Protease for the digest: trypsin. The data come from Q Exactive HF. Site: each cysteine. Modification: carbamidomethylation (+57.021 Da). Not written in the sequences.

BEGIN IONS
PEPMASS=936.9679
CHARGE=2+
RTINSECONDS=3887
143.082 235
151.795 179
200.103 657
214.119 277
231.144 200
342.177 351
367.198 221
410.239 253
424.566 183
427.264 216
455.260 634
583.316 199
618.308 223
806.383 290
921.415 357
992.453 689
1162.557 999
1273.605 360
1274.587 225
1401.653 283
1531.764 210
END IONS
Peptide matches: {"AAAQLQQGLADTSDENLK": "99%"}
Elemental formula: C77H129N23O31
Monoisotopic mass: 1871.9225 Da
Precursor error: -0.7 ppm
Matched intensity: 78%
Backbone bonds with an ion: 10 of 17
Precursor neutral mass: 1871.921 Da
Stretches of unproven order: G8-L9, T12-S13, D14-K18
Ions assigned:
* 143.082 = b(2)
* 200.103 = internal-AQ
* 214.119 = b(3)
* 342.177 = b(4)
* 427.264 = a(5)
* 455.260 = b(5)
* 583.316 = b(6)
* 618.308 = y(5)
* 806.383 = y(7)
* 921.415 = y(8)
* 992.453 = y(9)
* 1162.557 = y(11)
* 1401.653 = y(13)-NH3
* 1531.764 = y(14)